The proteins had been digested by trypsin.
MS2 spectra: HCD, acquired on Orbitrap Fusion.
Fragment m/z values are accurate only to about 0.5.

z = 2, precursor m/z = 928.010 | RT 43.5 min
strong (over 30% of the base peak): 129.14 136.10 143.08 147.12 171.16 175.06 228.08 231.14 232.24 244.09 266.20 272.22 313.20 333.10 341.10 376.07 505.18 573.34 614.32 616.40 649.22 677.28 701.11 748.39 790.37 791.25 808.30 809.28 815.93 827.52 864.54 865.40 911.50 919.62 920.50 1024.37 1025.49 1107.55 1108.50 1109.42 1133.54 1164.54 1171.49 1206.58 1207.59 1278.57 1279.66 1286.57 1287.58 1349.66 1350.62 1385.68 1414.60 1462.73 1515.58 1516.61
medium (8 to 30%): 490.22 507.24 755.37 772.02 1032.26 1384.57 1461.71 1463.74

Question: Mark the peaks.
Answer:
228.08: y2-H2O
266.20: b2
1107.55: y11
333.10: y3
505.18: y5
1108.50: y11 isotope
748.39: b7
147.12: y1
649.22: b6
677.28: y7
1206.58: y12
790.37: y8
507.24: b4
490.22: b4-NH3
1461.71: y15

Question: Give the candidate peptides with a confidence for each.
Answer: KHQIAAVGLFLGDGDSVK
Est. probability: 99%

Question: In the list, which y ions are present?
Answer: y1, y3, y5, y7, y8, y11, y12 and y15.

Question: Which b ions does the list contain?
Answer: b2, b4, b6 and b7.

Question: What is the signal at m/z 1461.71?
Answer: mz=1461.71; ion=y15; description=the last 15 residues (IAAVGLFLGDGDSVK), charge 1+